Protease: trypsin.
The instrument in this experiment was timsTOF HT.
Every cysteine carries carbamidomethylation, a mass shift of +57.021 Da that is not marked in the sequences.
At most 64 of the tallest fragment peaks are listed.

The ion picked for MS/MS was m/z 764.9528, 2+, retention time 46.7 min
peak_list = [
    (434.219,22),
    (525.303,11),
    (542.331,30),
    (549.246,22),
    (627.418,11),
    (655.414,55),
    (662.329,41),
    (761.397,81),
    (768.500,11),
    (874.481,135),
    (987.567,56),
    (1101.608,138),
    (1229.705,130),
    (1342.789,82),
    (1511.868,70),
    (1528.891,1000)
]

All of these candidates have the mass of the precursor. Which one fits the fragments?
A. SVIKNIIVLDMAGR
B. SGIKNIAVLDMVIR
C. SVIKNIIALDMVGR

Candidate A, SVIKNIIVLDMAGR.

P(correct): 0.99
Annotated peaks:
- y4, 434.22
- y5, 549.25
- y6, 662.33
- y7, 761.40
- y8, 874.48
- y9, 987.57
- y10, 1101.61
- y11, 1229.71
- y12, 1342.79
- b5, 542.33
- b6, 655.41
- b7, 768.50
- b5-NH3, 525.30
- a6, 627.42
- precursor, 1528.89